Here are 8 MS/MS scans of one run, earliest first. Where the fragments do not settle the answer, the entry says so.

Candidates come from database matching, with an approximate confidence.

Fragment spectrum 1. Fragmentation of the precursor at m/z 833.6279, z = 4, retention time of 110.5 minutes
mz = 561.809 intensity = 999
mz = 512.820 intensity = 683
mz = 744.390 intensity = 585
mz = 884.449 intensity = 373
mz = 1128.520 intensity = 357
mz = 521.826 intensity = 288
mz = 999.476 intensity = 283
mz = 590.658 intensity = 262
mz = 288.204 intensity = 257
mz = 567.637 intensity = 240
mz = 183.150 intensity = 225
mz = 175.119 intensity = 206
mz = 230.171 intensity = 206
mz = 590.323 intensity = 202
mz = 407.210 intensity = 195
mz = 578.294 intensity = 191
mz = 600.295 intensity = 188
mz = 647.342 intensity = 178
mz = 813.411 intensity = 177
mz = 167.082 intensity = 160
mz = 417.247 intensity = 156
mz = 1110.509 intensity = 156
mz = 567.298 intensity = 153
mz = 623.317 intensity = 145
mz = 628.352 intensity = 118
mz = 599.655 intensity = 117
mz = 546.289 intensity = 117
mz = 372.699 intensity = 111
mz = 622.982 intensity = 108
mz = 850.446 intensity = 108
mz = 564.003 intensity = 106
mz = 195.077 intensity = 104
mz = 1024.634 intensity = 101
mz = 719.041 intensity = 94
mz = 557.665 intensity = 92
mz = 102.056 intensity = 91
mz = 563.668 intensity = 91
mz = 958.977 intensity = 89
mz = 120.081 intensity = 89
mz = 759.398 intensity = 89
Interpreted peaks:
175.119: y1+
288.204: y2+
417.247: y3+
546.289: y4+
647.342: y5+
744.390: y6+
372.699: y6++
813.411: y7-H3PO4+
407.210: y7-H3PO4++
884.449: y8-H3PO4+
999.476: y9-H3PO4+
1128.520: y10-H3PO4+
561.809: b5-H3PO4++
759.398: b9-H3PO4++
102.056: Imm-E
230.171: cleaved tag
Proposed peptide: [TMT6plex]-ERS[Phospho]K[TMT6plex]T[Phospho]PPSNLS[Phospho]PIEDAS[Phospho]PTEELR
Reliability: 0.55
Other possibilities: [TMT6plex]-ERSK[TMT6plex]T[Phospho]PPS[Phospho]NLS[Phospho]PIEDAS[Phospho]PTEELR (0.35); [TMT6plex]-ERS[Phospho]K[TMT6plex]TPPS[Phospho]NLS[Phospho]PIEDAS[Phospho]PTEELR (0.05)
The doubt is over which residue is modified.
Taxon: Mus musculus

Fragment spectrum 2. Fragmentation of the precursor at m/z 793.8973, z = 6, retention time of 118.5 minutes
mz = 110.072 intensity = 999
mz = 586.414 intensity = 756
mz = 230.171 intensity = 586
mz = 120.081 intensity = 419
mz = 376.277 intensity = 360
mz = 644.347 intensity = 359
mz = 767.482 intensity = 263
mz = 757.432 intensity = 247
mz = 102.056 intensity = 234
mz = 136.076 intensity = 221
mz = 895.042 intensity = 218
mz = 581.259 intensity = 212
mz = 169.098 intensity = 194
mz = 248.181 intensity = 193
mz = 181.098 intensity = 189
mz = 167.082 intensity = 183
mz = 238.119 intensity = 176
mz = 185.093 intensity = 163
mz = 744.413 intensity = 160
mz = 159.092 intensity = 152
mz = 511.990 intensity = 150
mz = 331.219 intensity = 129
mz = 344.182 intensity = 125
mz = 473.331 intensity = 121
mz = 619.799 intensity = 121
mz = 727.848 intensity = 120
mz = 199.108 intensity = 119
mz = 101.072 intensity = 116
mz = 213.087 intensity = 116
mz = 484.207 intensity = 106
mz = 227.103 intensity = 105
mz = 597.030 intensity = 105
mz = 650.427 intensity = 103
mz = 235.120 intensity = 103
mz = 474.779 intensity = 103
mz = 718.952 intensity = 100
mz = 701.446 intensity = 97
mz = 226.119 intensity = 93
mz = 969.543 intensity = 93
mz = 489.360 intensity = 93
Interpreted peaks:
376.277: y1+
489.360: y2+
586.414: y3+
701.446: y4+
650.427: y7++
718.952: y8++
767.482: y9++
511.990: y9+++
895.042: y12++
597.030: y12+++
331.219: b1+
644.347: b4+
757.432: b5+
619.799: b9++
727.848: b11-H3PO4++
167.082: internal PS-H2O
169.098: internal AP
185.093: internal PS
213.087: internal DP
235.120: internal HP
101.072: Imm-Q
102.056: Imm-E
110.072: Imm-H
120.081: Imm-F
230.171: cleaved tag
Proposed peptide: [TMT6plex]-TPSELHNDN[Deamidated]FS[Phospho]LS[Phospho]TIAEGSHPNDDPSAPHK[TMT6plex]IQDPLK[TMT6plex] as its M+1 isotope
Reliability: 0.25
Other possibilities: [TMT6plex]-TPSELHN[Deamidated]DNFS[Phospho]LS[Phospho]TIAEGSHPNDDPSAPHK[TMT6plex]IQDPLK[TMT6plex] as its M+1 isotope (0.20); [TMT6plex]-TPSELHNDNFS[Phospho]LSTIAEGS[Phospho]HPNDDPSAPHK[TMT6plex]IQDPLK[TMT6plex] as its M+2 isotope (0.10); [TMT6plex]-TPSELHNDNFSLS[Phospho]TIAEGS[Phospho]HPNDDPSAPHK[TMT6plex]IQDPLK[TMT6plex] as its M+2 isotope (0.10)

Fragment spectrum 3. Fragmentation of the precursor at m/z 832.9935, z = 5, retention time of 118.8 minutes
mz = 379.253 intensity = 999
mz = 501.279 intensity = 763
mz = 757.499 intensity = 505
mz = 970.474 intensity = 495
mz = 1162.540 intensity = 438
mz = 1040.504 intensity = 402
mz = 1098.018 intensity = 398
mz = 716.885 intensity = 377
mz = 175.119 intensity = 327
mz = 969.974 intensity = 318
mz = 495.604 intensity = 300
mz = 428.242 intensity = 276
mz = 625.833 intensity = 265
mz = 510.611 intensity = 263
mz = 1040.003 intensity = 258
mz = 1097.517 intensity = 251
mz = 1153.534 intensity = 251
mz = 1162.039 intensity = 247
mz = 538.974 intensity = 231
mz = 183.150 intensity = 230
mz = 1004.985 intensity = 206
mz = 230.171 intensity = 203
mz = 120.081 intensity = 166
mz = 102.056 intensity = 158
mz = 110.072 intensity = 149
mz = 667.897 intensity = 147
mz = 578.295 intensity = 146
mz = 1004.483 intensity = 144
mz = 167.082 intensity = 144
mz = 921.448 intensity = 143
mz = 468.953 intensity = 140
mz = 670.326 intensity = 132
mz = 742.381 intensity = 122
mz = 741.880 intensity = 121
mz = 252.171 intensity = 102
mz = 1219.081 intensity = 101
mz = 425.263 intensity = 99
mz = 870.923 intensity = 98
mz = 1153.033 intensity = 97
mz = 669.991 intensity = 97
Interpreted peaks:
175.119: y1+
425.263: y3+
741.880: y12++
921.448: y15++
969.974: y16++
428.242: b3++
625.833: b7++
1004.483: y17-H3PO4++
1040.003: y18-H3PO4++
1097.517: y19-H3PO4++
757.499: b3-H3PO4+
379.253: b3-H3PO4++
716.885: b9-H3PO4++
102.056: Imm-E
110.072: Imm-H
230.171: cleaved tag
742.381: y12++ iso1
970.474: y16++ iso1
1004.985: y17-H3PO4++ iso1
1040.504: y18-H3PO4++ iso1
1098.018: y19-H3PO4++ iso1
Proposed peptide: [TMT6plex]-SK[TMT6plex]T[Phospho]PPSNLS[Phospho]PIEDAS[Phospho]PTEELRQAAEMEELHR
Reliability: 0.60
Other possibilities: [TMT6plex]-S[Phospho]K[TMT6plex]TPPSNLS[Phospho]PIEDAS[Phospho]PTEELRQAAEMEELHR (0.25)
The doubt is over which residue is modified.
Taxon: Mus musculus

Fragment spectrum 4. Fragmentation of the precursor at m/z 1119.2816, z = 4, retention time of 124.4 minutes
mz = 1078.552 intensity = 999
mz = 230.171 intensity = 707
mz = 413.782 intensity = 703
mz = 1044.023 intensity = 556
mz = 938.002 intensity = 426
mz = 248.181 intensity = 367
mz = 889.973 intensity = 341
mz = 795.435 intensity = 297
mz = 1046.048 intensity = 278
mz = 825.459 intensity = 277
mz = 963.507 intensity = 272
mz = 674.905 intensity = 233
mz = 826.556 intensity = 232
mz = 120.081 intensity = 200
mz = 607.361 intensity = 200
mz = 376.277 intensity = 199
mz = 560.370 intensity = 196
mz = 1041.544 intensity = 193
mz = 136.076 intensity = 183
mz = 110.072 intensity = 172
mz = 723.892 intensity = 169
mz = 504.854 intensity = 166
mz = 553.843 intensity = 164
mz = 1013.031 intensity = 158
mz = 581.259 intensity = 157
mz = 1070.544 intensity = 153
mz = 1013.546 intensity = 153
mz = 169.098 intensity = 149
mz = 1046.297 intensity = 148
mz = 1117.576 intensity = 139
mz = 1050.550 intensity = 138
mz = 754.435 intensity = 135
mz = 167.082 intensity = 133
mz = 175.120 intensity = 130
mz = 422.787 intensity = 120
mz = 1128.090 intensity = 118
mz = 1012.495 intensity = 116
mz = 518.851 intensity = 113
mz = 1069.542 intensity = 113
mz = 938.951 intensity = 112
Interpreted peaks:
376.277: y1+
607.361: y4+
754.435: y5+
1117.576: y8+
795.435: y10++
938.002: y13++
1078.552: y16-H3PO4++
1128.090: y17-H3PO4++
826.556: b4-H3PO4+
413.782: b4-H3PO4++
518.851: b6-H3PO4++
723.892: b9-H3PO4++
1012.495: b14-H3PO4++
120.081: Imm-F
136.076: Imm-Y
230.171: cleaved tag
Proposed peptide: [TMT6plex]-VK[TMT6plex]AS[Phospho]PIT[Phospho]NDGEDEFVPS[Phospho]DGLDK[TMT6plex]DEYAFSSGK[TMT6plex]
Reliability: 0.85
Modified residues: a TMT 6/10/11-plex tag on the N-terminus, a TMT 6/10/11-plex tag on K2, phosphorylation on S4, phosphorylation on T7, phosphorylation on S17, a TMT 6/10/11-plex tag on K22 and a TMT 6/10/11-plex tag on K31 | Calculated mass: 4473.0766 Da | Taxon: Mus musculus

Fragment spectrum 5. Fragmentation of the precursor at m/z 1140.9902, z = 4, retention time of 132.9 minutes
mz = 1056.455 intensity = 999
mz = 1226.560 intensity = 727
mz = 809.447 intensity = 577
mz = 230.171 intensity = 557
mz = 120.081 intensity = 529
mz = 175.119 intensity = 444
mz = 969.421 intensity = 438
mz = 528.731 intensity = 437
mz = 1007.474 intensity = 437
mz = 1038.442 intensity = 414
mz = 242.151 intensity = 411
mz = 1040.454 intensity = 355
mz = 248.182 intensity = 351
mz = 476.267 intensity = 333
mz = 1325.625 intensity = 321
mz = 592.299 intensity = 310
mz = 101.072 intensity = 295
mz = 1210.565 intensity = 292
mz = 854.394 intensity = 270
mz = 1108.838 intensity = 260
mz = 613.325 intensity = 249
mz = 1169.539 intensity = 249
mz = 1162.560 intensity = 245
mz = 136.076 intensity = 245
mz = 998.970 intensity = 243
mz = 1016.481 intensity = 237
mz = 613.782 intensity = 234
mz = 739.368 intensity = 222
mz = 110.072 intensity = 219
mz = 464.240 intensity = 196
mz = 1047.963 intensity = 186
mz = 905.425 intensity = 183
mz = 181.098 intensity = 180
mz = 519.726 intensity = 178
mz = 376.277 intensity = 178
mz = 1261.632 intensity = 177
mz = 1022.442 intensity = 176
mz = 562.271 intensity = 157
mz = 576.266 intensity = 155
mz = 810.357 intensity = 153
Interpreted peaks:
175.119: y1+
476.267: y4+
613.325: y5+
809.447: y7+
464.240: b2+
592.299: b3+
739.368: b4+
854.394: b5+
969.421: b6+
1056.455: b7+
1169.539: b8+
1226.560: b9+
1325.625: b10+
1016.481: y19-H3PO4++
905.425: b6-CH4SO+
1038.442: b7-H2O+
1162.560: b9-CH4SO+
1261.632: b10-CH4SO+
242.151: internal LQ
101.072: Imm-Q
110.072: Imm-H
120.081: Imm-F
230.171: cleaved tag
Proposed peptide: [TMT6plex]-SM[Oxidation]QFDDSIGVLQANS[Phospho]QGFT[Phospho]PPGMDRSSPDNS[Phospho]PVHGMLR
Reliability: 0.40
Other possibilities: [TMT6plex]-SM[Oxidation]QFDDSIGVLQANSQGFT[Phospho]PPGMDRSS[Phospho]PDNS[Phospho]PVHGMLR (0.15); [TMT6plex]-SM[Oxidation]QFDDSIGVLQANS[Phospho]QGFT[Phospho]PPGMDRSS[Phospho]PDNSPVHGMLR (0.10); [TMT6plex]-SM[Oxidation]QFDDSIGVLQANSQGFTPPGMDRS[Phospho]S[Phospho]PDNS[Phospho]PVHGMLR (0.05)
The doubt is over which residue is modified.

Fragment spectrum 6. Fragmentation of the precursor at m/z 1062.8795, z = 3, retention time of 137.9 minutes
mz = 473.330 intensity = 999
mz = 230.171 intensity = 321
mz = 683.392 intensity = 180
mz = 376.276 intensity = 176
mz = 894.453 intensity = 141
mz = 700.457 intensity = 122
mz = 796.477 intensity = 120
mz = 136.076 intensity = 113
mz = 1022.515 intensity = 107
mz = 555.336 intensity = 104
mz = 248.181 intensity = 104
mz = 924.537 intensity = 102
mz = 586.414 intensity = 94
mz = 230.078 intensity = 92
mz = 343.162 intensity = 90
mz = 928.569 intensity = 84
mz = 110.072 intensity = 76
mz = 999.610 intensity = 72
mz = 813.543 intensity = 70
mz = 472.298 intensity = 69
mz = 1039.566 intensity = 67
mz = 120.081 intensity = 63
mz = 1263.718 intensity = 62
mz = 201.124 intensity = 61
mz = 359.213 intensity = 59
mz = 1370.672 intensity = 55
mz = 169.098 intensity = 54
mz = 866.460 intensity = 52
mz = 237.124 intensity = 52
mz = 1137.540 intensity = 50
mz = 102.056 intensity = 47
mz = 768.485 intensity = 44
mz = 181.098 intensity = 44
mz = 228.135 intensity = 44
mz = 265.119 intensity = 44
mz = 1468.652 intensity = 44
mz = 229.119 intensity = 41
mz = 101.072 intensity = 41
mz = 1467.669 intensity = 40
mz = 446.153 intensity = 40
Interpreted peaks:
376.276: y1+
473.330: y2+
586.414: y3+
700.457: y4+
813.543: y5+
928.569: y6+
999.610: y7+
1263.718: y9+
359.213: b1+
472.298: b2+
894.453: b5+
1022.515: b6+
1137.540: b7+
1468.652: b10+
555.336: b3-H3PO4+
683.392: b4-H3PO4+
796.477: b5-H3PO4+
924.537: b6-H3PO4+
1039.566: b7-H3PO4+
1370.672: b10-H3PO4+
866.460: a5+
201.124: internal DI-CO
228.135: internal IN
229.119: internal DI
230.078: internal ND
237.124: internal TY-CO
265.119: internal TY
343.162: internal DIN
101.072: Imm-Q
102.056: Imm-E
136.076: Imm-Y
230.171: cleaved tag
Proposed peptide: [TMT6plex]-EIT[Phospho]QIQDTN[Deamidated]DINDITYADLNLPK[TMT6plex]
Reliability: 0.50
Other possibilities: [TMT6plex]-EIT[Phospho]QIQDTNDINDITYADLNLPK[TMT6plex] as its M+1 isotope (0.35)
Either deamidation, or the instrument picked a heavier isotope.

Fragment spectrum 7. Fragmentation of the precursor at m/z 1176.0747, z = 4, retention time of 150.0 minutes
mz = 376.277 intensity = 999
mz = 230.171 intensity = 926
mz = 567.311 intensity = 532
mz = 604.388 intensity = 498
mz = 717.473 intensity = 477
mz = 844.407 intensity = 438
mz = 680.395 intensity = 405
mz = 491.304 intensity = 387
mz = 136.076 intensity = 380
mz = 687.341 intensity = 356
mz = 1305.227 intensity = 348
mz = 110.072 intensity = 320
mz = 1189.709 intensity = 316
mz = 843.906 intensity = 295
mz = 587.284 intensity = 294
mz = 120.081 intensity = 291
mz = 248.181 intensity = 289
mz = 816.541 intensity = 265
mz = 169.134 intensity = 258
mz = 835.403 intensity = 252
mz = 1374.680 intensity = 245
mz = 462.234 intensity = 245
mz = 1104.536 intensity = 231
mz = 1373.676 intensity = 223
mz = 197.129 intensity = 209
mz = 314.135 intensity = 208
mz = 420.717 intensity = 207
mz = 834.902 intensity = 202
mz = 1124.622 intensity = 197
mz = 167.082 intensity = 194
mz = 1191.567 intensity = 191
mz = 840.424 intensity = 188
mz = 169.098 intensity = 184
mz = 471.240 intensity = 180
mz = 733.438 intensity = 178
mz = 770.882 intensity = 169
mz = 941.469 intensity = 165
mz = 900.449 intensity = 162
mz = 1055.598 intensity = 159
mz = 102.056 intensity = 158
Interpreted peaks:
376.277: y1+
491.304: y2+
604.388: y3+
717.473: y4+
816.541: y5+
1189.709: y8+
567.311: b3+
680.395: b4+
840.424: b5+
420.717: b5++
941.469: b6+
471.240: b6++
1104.536: b7+
1191.567: b8+
462.234: b6-H2O++
587.284: b8-H2O++
1373.676: b10-H3PO4+
687.341: b10-H3PO4++
843.906: b13-H3PO4++
900.449: b14-H3PO4++
169.134: internal PV-CO
197.129: internal PV
314.135: internal PSE
102.056: Imm-E
110.072: Imm-H
120.081: Imm-F
136.076: Imm-Y
230.171: cleaved tag
844.407: b13-H3PO4++ iso1
1374.680: b10-H3PO4+ iso1
Proposed peptide: [TMT6plex]-AEHIC[Carbamidomethyl]TYSLS[Phospho]PSELPVASVEK[TMT6plex]DS[Phospho]PES[Phospho]PFEVIIDK[TMT6plex]
Reliability: 0.55
Other possibilities: [TMT6plex]-AEHIC[Carbamidomethyl]TYSLS[Phospho]PSELPVAS[Phospho]VEK[TMT6plex]DSPES[Phospho]PFEVIIDK[TMT6plex] (0.10); [TMT6plex]-AEHIC[Carbamidomethyl]TYSLS[Phospho]PSELPVAS[Phospho]VEK[TMT6plex]DS[Phospho]PESPFEVIIDK[TMT6plex] (0.10); [TMT6plex]-AEHIC[Carbamidomethyl]TYS[Phospho]LSPSELPVASVEK[TMT6plex]DS[Phospho]PES[Phospho]PFEVIIDK[TMT6plex] (0.05)
The doubt is over which residue is modified.
Taxon: Mus musculus

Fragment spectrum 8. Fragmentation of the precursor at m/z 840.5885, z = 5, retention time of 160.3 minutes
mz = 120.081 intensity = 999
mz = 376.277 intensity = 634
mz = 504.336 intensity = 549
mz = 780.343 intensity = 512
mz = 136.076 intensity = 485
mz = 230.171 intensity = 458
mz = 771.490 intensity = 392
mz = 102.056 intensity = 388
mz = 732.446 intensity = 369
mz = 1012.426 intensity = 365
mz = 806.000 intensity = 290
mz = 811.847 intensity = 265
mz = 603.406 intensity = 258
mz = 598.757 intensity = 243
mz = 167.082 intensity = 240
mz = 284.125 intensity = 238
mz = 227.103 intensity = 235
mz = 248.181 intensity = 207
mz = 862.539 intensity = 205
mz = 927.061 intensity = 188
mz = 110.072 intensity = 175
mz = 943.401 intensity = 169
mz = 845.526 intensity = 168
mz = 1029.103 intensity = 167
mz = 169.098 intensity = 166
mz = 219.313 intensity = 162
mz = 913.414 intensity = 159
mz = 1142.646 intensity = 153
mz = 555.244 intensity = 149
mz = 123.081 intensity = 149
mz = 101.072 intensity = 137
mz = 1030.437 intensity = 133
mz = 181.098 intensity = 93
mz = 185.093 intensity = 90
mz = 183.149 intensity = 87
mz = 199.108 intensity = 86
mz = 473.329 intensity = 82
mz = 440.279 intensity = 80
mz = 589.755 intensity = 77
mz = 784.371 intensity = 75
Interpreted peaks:
376.277: y1+
504.336: y2+
603.406: y3+
732.446: y4+
845.526: y5+
771.490: y9++
780.343: b5+
943.401: b6+
806.000: y10-H3PO4++
862.539: y11-H3PO4++
927.061: y12-H3PO4++
1029.103: y14-H3PO4++
1012.426: b7-H3PO4+
167.082: internal PS-H2O
185.093: internal PS
199.108: internal PE-CO
227.103: internal PE
284.125: internal PEG
101.072: Imm-Q
102.056: Imm-E
120.081: Imm-F
136.076: Imm-Y
230.171: cleaved tag
Proposed peptide: [TMT6plex]-SSC[Carbamidomethyl]SEYS[Phospho]PSIES[Phospho]DPEGFEIS[Phospho]PEK[TMT6plex]IIEVQK[TMT6plex]
Reliability: 0.45
Other possibilities: [TMT6plex]-SSC[Carbamidomethyl]SEYSPS[Phospho]IES[Phospho]DPEGFEIS[Phospho]PEK[TMT6plex]IIEVQK[TMT6plex] (0.30); [TMT6plex]-SSC[Carbamidomethyl]SEYS[Phospho]PS[Phospho]IESDPEGFEIS[Phospho]PEK[TMT6plex]IIEVQK[TMT6plex] (0.10)
The doubt is over which residue is modified.
Taxon: Mus musculus

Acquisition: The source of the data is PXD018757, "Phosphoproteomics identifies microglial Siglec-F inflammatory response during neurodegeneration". The specimen is from Mus musculus. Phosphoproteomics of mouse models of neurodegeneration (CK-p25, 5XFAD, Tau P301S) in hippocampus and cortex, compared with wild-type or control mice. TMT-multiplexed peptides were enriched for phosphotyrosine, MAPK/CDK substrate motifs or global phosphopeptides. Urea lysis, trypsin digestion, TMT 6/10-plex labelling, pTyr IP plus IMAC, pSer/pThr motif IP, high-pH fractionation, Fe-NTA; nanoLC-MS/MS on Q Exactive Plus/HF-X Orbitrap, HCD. Conditions of this sample: method: TMT labelled, phosphopeptide enrichment, LC-MS/MS. Digestion of the proteins employed trypsin. The peptide ions were fragmented by HCD.